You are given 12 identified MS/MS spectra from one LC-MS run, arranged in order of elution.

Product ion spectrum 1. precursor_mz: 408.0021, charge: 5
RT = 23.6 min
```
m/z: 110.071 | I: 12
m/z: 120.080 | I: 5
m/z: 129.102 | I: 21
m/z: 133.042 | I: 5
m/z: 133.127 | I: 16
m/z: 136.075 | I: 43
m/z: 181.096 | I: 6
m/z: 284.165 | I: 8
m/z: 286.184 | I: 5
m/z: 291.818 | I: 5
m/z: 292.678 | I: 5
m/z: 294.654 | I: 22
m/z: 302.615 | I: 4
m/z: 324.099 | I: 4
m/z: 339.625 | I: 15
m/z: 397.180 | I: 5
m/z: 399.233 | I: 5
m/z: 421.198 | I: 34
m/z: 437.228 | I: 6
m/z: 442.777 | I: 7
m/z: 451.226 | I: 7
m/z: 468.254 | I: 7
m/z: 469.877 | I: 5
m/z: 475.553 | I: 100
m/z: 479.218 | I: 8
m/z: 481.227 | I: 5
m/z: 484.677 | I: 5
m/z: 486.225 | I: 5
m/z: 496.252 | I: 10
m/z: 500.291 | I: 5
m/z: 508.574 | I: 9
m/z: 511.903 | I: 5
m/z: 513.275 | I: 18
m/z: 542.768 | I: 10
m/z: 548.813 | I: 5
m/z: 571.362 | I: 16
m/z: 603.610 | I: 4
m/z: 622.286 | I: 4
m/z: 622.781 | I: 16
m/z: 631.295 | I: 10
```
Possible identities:
1) VKGNNVYC(+57.02)LDREC(+57.02)RPR (90%)
From protein: Coatomer subunit alpha (COPA, P53621); Location: 573-588
Peak labels: 475.553 [y10(3+)], 136.075 [imm. Y], 421.198 [y9(3+)], 294.654 [y4(2+)], 513.275 [b5], 622.781 [y9-NH3(2+)], 496.252 [b5-NH3], 631.295 [y9(2+)], 542.768 [y8-NH3(2+)], 508.574 [y11(3+)], 437.228 [y6(2+)], 486.225 [y7-NH3(2+)], 399.233 [b4], 291.818 [y6(3+)], 133.042 [imm. C(cam)], 603.610 [y14(3+)], 622.286 [y9-H2O(2+)], 324.099 [internal YC(+57.02)]

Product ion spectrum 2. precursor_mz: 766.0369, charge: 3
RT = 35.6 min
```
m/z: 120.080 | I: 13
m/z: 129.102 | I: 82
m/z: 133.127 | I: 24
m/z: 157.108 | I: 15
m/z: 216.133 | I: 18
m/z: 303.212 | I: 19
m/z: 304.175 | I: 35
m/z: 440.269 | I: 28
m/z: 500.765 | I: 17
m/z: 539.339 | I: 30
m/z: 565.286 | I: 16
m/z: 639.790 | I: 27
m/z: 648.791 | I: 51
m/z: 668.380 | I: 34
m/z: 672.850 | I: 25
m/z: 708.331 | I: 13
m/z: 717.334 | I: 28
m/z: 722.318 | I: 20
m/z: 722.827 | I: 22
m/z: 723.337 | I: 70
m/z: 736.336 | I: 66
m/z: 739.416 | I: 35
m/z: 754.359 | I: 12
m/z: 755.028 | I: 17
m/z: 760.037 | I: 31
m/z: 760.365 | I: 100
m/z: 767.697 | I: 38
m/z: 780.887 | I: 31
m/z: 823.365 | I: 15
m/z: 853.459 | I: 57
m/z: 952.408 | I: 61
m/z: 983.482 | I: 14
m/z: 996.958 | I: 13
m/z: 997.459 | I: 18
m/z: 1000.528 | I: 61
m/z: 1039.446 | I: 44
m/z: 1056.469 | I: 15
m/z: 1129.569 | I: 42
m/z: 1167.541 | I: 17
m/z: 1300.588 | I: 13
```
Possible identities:
1) RFPGYDSESKEFNAEVHRK (99%)
From protein: Large ribosomal subunit protein uL18 (RPL5, P46777); Location: 179-197
Peak labels: 760.365 [parent-NH3(3+)], 129.102 [y1-H2O], 736.336 [b6], 952.408 [b8], 1000.528 [y8], 853.459 [y7], 648.791 [b11(2+)], 1039.446 [b9], 1129.569 [y9], 739.416 [y6], 304.175 [b2], 668.380 [y5], 760.037 [parent-H2O(3+)], 780.887 [y13(2+)], 539.339 [y4], 440.269 [y3], 639.790 [b11-H2O(2+)], 672.850 [y11(2+)], 722.318 [b12(2+)], 303.212 [y2], 997.459 [b17(2+)], 216.133 [internal SK], 500.765 [y8(2+)], 1167.541 [b10], 565.286 [y9(2+)], 823.365 [b7], 996.958 [y17(2+)], 120.080 [imm. F]

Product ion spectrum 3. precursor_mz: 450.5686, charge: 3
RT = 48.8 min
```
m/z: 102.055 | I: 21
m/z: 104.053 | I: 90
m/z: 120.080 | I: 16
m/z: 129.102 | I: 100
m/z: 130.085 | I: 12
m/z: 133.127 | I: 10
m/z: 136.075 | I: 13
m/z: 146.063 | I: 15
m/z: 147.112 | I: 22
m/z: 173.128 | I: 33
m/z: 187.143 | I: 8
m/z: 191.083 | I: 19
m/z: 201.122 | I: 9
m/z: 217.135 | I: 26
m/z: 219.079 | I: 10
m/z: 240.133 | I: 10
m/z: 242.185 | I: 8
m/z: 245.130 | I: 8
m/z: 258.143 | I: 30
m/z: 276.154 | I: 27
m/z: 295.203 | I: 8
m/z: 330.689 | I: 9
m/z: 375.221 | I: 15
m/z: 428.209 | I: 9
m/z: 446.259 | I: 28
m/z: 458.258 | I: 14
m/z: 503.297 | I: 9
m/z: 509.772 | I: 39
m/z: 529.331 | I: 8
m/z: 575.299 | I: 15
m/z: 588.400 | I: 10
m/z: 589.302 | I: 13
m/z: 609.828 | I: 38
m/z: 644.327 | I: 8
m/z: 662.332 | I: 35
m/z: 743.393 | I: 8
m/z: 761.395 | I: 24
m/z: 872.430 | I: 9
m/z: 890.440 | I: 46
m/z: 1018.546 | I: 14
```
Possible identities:
1) MSLKEVSEAVEK (99%)
From protein: Megakaryocyte-associated tyrosine-protein kinase (MATK, P42679); Location: 428-439
Peak labels: 129.102 [y1-H2O], 104.053 [imm. M], 890.440 [y8], 509.772 [y9(2+)], 609.828 [y11(2+)], 662.332 [y6], 173.128 [internal SL-CO], 258.143 [y2-H2O], 446.259 [y4], 276.154 [y2], 761.395 [y7], 147.112 [y1], 102.055 [imm. E], 191.083 [a2], 375.221 [y3], 575.299 [y5], 1018.546 [y9], 458.258 [internal SLKE], 589.302 [b5], 130.085 [y1-NH3], 219.079 [b2], 872.430 [y8-H2O], 201.122 [internal SL], 242.185 [internal LK], 644.327 [y6-H2O], 743.393 [y7-H2O]

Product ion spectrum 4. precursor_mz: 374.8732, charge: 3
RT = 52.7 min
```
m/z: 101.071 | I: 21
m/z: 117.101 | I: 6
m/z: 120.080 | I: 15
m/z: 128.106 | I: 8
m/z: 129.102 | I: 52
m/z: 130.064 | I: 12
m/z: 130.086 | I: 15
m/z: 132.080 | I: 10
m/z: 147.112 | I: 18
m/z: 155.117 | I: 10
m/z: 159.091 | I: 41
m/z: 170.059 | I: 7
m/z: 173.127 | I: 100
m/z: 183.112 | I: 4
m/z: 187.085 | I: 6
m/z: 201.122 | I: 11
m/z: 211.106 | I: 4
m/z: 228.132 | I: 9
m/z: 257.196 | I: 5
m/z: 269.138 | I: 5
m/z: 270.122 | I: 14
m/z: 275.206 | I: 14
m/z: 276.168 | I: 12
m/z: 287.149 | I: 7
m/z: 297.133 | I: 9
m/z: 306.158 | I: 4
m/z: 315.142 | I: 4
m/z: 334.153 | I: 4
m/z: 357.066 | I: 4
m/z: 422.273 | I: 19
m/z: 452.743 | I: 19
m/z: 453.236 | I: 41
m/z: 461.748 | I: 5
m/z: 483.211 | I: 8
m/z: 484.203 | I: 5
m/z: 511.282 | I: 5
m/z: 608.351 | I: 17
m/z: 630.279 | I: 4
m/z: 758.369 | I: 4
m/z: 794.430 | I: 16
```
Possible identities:
1) TVQWWFKK (99%)
From protein: Histone-lysine N-methyltransferase SETMAR (SETMAR, Q53H47); Location: 385-392
Peak labels: 173.127 [a2], 129.102 [y1-H2O], 453.236 [y6-NH3(2+)], 159.091 [imm. W], 101.071 [imm. Q], 422.273 [y3], 147.112 [y1], 608.351 [y4], 794.430 [y5], 130.086 [y1-NH3], 120.080 [imm. F], 275.206 [y2], 276.168 [internal FK], 201.122 [b2], 228.132 [internal VQ], 287.149 [internal QW-CO], 511.282 [y7(2+)], 257.196 [y2-H2O], 461.748 [y6(2+)], 315.142 [internal QW], 334.153 [internal WF], 306.158 [internal WF-CO], 183.112 [b2-H2O]

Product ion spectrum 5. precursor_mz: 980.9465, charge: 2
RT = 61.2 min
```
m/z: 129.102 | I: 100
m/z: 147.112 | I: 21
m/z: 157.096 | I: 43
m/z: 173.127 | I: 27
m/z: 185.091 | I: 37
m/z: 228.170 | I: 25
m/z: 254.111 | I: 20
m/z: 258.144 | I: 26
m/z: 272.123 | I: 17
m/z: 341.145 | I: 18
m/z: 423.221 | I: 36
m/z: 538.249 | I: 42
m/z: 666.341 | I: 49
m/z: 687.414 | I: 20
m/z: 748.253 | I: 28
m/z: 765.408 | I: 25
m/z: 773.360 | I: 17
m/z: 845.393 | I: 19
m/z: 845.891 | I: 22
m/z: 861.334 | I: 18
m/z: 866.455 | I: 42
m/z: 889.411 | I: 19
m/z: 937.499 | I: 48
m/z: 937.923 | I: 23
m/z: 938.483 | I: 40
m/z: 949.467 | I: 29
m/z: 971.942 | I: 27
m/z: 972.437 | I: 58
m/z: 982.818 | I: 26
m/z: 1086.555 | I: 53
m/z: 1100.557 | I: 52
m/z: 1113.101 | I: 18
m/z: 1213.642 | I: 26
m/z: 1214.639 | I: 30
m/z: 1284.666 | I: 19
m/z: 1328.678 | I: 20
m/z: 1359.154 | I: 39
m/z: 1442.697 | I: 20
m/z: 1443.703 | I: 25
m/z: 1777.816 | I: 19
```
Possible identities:
1) SPSSC(+57.02)NDLYATVKDFEK (99%)
From protein: Phosphoprotein associated with glycosphingolipid-enriched microdomains 1 (PAG1, Q9NWQ8); Location: 351-367
Peak labels: 129.102 [y1-H2O], 972.437 [parent-NH3(2+)], 1100.557 [y9], 666.341 [y5], 937.499 [y8], 157.096 [a2], 866.455 [y7], 538.249 [y4], 185.091 [b2], 423.221 [y3], 1214.639 [y10 M+1], 748.253 [b7], 971.942 [parent-H2O(2+)], 258.144 [y2-H2O], 1213.642 [y10], 1443.703 [y12 M+1], 765.408 [y6], 228.170 [internal VK], 845.891 [y14(2+) M+1], 147.112 [y1], 1328.678 [y11], 254.111 [b3-H2O], 1442.697 [y12], 845.393 [y14(2+)], 341.145 [b4-H2O], 861.334 [b8], 272.123 [b3]

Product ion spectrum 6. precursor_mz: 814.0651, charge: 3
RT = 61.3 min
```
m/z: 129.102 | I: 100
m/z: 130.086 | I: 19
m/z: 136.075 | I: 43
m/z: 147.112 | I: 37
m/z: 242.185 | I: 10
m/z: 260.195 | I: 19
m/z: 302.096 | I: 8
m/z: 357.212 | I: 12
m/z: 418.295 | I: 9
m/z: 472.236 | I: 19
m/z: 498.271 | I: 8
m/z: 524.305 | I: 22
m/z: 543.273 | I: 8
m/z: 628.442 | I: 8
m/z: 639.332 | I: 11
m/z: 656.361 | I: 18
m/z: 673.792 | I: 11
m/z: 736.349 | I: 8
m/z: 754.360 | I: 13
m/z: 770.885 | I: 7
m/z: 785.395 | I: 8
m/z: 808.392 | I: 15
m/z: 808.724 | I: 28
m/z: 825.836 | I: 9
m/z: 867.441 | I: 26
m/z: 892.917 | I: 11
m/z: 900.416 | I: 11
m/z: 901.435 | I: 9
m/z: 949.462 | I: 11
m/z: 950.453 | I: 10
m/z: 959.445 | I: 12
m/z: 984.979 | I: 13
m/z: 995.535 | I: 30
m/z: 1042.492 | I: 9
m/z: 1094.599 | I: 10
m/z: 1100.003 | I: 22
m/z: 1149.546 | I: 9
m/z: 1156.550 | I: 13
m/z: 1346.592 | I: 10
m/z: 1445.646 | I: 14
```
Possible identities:
1) KLDDAIEDC(+57.02)TNAVKLDDTYIK (99%)
From protein: DnaJ homolog subfamily C member 7 (DNAJC7, Q99615); Location: 309-329
Peak labels: 129.102 [y1-H2O], 136.075 [imm. Y], 147.112 [y1], 995.535 [y8], 808.724 [parent-NH3(3+) M+1], 867.441 [y7], 524.305 [y4], 1100.003 [y19(2+)], 130.086 [y1-NH3], 260.195 [y2], 472.236 [b4], 656.361 [b6], 808.392 [parent-NH3(3+)], 1445.646 [b13], 754.360 [y6], 1156.550 [y20(2+)], 984.979 [y17(2+)], 357.212 [b3], 639.332 [y5], 892.917 [y15(2+)], 673.792 [b12(2+)], 900.416 [b8], 949.462 [y16(2+)], 1346.592 [b12], 1094.599 [y9], 242.185 [b2], 901.435 [b16(2+)], 1042.492 [y18(2+)], 785.395 [b7], 543.273 [b5], 736.349 [y6-H2O], 302.096 [internal DDA], 498.271 [y8(2+)], 770.885 [y13(2+)]

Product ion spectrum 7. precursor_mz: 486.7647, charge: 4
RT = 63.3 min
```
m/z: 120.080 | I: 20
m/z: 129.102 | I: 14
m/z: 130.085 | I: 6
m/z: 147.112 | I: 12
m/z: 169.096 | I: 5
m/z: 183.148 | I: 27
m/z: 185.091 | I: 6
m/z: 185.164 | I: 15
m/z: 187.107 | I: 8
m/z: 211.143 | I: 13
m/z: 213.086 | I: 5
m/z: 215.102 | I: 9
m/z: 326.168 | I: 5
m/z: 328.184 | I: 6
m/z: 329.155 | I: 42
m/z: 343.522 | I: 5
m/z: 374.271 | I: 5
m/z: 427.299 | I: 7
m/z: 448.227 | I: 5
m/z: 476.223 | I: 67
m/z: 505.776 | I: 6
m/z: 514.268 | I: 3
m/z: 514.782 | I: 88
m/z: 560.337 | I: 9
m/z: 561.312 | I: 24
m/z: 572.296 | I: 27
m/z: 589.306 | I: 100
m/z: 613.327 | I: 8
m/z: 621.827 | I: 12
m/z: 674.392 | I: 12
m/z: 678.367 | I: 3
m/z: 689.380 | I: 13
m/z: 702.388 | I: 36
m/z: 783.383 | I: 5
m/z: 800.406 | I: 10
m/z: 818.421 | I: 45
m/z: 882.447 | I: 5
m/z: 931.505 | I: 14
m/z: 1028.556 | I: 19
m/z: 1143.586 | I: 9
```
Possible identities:
1) RGDFLIVDPIEEGEKVK (99%)
From protein: Probable RNA-binding protein EIF1AD (EIF1AD, Q8N9N8); Location: 65-81
Peak labels: 589.306 [b5], 514.782 [y9(2+)], 476.223 [b4], 818.421 [y7], 329.155 [b3], 702.388 [b6], 572.296 [y10(2+)], 183.148 [internal PI-CO], 561.312 [a5], 120.080 [imm. F], 1028.556 [y9], 129.102 [y1-H2O], 931.505 [y8], 689.380 [y6], 211.143 [internal PI], 621.827 [y11(2+)], 674.392 [a6], 147.112 [y1], 800.406 [y7-H2O], 1143.586 [y10], 560.337 [y5], 215.102 [internal VD], 187.107 [internal VD-CO], 185.091 [internal DP-CO], 328.184 [internal IVD], 130.085 [y1-NH3], 505.776 [y9-H2O(2+)], 343.522 [y9(3+)], 213.086 [internal DP], 448.227 [a4], 326.168 [internal DPI], 374.271 [y3], 678.367 [y12(2+)]

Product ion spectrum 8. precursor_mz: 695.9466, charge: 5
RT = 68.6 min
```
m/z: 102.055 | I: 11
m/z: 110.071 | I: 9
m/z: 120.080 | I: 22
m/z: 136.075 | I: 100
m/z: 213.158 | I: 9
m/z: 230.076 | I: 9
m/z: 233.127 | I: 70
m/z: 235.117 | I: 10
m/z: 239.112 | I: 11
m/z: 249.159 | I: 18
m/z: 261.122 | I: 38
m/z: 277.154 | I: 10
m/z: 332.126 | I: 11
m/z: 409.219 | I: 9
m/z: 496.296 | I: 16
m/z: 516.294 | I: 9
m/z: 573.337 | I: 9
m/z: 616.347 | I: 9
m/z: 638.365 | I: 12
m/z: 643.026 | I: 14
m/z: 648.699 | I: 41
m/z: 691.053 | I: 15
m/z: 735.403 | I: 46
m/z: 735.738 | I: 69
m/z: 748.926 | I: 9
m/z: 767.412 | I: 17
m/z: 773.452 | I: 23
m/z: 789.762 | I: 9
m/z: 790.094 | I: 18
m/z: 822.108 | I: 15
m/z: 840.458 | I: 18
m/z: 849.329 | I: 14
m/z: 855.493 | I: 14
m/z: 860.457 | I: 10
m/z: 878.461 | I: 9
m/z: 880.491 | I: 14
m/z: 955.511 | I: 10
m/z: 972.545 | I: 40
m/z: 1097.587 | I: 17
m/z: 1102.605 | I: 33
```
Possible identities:
1) NDTGFQEGYPYPYPHTLYLLDKANLRPHR (90%)
From protein: Large ribosomal subunit protein mL37 (MRPL37, Q9BZE1); Location: 275-303
Peak labels: 136.075 [imm. Y], 233.127 [internal YP-CO], 735.738 [y18(3+) M+1], 735.403 [y18(3+)], 648.699 [y16(3+)], 972.545 [y16(2+)], 261.122 [internal YP], 1102.605 [y18(2+)], 120.080 [imm. F], 790.094 [y19(3+) M+1], 249.159 [internal LY-CO], 496.296 [y8(2+)], 822.108 [y20(3+)], 849.329 [b8], 855.493 [y14(2+)], 239.112 [internal HT], 102.055 [imm. E], 235.117 [internal PH], 277.154 [internal LY], 230.076 [b2], 616.347 [y15(3+)], 110.071 [imm. H], 789.762 [y19(3+)]

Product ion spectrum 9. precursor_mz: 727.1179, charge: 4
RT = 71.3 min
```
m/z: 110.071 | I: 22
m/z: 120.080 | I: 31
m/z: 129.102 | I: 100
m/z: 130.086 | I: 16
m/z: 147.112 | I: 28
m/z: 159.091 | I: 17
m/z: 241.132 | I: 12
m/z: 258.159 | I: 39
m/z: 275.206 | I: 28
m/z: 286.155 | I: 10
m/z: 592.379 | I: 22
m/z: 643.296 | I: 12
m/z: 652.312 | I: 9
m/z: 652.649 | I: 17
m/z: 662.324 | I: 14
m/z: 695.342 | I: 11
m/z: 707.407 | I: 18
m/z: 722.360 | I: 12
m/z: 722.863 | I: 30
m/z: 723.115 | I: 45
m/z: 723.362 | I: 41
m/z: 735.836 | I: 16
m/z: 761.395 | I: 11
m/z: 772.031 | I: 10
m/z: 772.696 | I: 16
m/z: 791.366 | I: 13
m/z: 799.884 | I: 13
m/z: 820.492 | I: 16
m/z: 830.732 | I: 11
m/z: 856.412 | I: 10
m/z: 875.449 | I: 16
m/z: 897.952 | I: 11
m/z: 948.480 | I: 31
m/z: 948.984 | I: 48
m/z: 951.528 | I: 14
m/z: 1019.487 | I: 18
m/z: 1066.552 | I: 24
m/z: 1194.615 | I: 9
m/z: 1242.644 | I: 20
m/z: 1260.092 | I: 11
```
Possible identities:
1) NDRYIVNGSHEANKLQDMLDGFIKK (99%)
From protein: Eukaryotic translation initiation factor 5 (EIF5, P55010); Location: 71-95
Peak labels: 129.102 [y1-H2O], 723.115 [parent-NH3(4+) M+1], 723.362 [parent-NH3(4+) M+2], 120.080 [imm. F], 722.863 [parent-NH3(4+)], 147.112 [y1], 275.206 [y2], 1066.552 [y9], 592.379 [y5], 110.071 [imm. H], 707.407 [y6], 1019.487 [b9], 652.649 [b17(3+) M+1], 130.086 [y1-NH3], 820.492 [y7], 735.836 [b13(2+)], 662.324 [b5], 951.528 [y8], 799.884 [b14(2+)], 791.366 [b14-NH3(2+)], 643.296 [b11(2+)], 761.395 [b6], 772.031 [b20(3+)], 652.312 [b17(3+)], 1194.615 [y10]

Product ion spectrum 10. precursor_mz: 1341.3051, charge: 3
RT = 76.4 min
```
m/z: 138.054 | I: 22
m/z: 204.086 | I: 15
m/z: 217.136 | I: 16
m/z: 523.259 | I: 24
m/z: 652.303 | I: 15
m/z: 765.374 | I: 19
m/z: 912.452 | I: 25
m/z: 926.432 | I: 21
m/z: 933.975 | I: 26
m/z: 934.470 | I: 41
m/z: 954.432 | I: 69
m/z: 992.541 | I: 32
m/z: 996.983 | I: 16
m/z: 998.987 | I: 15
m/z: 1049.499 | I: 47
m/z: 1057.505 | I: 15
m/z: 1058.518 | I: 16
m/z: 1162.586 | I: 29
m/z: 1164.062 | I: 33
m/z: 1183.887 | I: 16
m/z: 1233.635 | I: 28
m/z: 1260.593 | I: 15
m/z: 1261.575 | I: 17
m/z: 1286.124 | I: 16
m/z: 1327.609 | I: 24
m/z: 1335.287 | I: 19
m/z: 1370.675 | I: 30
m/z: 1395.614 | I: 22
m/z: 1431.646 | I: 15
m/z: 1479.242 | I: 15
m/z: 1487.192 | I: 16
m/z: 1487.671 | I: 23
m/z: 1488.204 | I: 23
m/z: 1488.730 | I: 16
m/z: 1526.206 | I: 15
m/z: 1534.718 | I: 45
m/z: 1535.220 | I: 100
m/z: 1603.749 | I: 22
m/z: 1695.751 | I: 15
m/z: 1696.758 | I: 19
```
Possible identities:
1) MLLDSEQHPC(+57.02)QLKDNVC(+57.02)SPGGATIHALHFLESGGFR (90%)
From protein: Pyrroline-5-carboxylate reductase 2 (PYCR2, Q96C36); Location: 216-251
Peak labels: 1535.220 [y28(2+) M+1], 954.432 [b8], 1049.499 [y9], 1534.718 [y28(2+)], 934.470 [y18(2+) M+1], 1164.062 [y22(2+)], 1370.675 [y12], 1162.586 [y10], 1233.635 [y11], 933.975 [y18(2+)], 912.452 [y8], 523.259 [y5], 926.432 [a8], 765.374 [y7], 1335.287 [parent-H2O(3+)], 1696.758 [b14 M+1], 1261.575 [b23-NH3(2+)], 217.136 [a2], 1487.192 [b27(2+)], 1526.206 [y28-NH3(2+)], 1695.751 [b14], 1057.505 [y20(2+)], 652.303 [y6]

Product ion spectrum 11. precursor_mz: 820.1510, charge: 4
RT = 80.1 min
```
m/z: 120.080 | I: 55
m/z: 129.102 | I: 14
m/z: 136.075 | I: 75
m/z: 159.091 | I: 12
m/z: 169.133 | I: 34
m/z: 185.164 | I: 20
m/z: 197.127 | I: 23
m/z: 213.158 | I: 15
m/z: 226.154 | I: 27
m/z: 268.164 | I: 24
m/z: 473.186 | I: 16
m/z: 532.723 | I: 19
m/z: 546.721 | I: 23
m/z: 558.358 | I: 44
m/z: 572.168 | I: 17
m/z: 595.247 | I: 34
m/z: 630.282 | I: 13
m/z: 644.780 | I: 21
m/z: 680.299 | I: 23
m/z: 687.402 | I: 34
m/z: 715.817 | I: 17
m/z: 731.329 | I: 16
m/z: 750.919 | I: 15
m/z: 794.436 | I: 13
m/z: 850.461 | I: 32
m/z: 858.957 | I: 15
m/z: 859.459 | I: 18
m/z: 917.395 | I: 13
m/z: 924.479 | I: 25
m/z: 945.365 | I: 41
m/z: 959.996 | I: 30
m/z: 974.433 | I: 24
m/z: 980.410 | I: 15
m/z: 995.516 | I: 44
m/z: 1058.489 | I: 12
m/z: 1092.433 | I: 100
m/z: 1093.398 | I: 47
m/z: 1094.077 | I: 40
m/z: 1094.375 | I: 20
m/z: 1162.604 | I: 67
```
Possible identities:
1) C(+57.02)C(+57.02)NHPYLFPVAAMESPKLPSGAYEGGALIK (90%)
From protein: Chromodomain-helicase-DNA-binding protein 3 (CHD3, Q12873); Location: 1028-1057
Peak labels: 1092.433 [b8], 136.075 [imm. Y], 1162.604 [y12], 120.080 [imm. F], 558.358 [y6], 995.516 [y20(2+)], 945.365 [b7], 169.133 [internal PV-CO], 595.247 [b9(2+)], 687.402 [y7], 850.461 [y8], 959.996 [y19(2+)], 226.154 [internal PK], 924.479 [y18(2+)], 268.164 [internal PVA], 680.299 [b11(2+)], 197.127 [internal PV], 546.721 [b8(2+)], 644.780 [b10(2+)], 859.459 [y17(2+) M+1], 715.817 [b12(2+)], 572.168 [b4], 473.186 [b7(2+)], 750.919 [y15(2+)], 858.957 [y17(2+)], 129.102 [y1-H2O], 794.436 [y16(2+)], 1058.489 [b18(2+)]

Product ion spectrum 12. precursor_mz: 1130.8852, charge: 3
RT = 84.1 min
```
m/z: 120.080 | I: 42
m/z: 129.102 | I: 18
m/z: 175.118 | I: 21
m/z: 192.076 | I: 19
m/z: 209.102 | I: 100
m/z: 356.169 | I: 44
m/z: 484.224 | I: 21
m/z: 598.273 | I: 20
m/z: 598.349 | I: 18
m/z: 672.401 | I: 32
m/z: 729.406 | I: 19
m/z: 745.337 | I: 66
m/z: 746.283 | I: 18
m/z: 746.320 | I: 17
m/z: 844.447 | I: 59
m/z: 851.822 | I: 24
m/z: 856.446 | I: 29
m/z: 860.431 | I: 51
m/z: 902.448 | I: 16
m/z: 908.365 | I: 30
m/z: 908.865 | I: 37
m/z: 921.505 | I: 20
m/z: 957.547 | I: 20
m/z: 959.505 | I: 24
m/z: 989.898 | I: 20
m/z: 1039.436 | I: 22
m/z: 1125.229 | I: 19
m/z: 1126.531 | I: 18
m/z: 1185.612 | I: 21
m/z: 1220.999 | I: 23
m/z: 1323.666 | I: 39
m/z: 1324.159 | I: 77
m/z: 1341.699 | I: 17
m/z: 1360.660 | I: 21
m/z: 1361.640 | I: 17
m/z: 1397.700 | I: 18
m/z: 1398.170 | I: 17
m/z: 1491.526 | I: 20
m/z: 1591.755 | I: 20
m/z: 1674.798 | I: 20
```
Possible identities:
1) AHFQNFPNGVTDFIKSEC(+57.02)LNNIGDSSPLIR (90%)
From protein: Transportin-1 (TNPO1, Q92973); Location: 86-115
Peak labels: 209.102 [b2], 1324.159 [y24(2+) M+1], 745.337 [b6], 844.447 [y8], 356.169 [b3], 120.080 [imm. F], 1323.666 [y24(2+)], 672.401 [y6], 175.118 [y1], 1185.612 [y11], 484.224 [b4], 1674.798 [y15], 1591.755 [y28(2+)], 957.547 [y9], 598.273 [b5], 902.448 [b16(2+)]

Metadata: Sample species: Homo sapiens. The sample was digested using trypsin. Fragmentation | HCD.